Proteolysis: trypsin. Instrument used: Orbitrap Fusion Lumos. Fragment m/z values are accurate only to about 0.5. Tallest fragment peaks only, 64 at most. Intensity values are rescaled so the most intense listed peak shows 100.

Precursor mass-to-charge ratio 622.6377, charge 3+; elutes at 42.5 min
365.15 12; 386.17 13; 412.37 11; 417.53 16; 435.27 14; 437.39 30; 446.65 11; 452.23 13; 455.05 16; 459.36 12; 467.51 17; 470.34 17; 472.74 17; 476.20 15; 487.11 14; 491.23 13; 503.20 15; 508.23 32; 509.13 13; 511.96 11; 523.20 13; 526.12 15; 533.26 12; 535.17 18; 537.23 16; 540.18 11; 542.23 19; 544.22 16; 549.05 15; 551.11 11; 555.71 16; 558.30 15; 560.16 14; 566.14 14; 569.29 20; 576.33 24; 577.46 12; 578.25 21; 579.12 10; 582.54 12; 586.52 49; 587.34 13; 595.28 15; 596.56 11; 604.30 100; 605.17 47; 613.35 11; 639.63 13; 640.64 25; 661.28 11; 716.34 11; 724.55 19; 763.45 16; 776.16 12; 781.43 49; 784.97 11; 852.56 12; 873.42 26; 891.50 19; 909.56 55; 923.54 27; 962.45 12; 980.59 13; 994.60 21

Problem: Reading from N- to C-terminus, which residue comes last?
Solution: Arginine, symbol R.

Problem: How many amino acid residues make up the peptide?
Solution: 20 residues long.

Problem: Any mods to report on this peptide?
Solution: No modification to report.

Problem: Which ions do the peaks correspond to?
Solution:
y4 or b12 2+ 508.23
b6 586.52
b6 13C 587.34
y6 724.55
y7 781.43
y8 852.56
y9 909.56
y10 980.59

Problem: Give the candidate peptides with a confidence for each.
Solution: TSNGLLAAGTAGAGTDGEFR 99%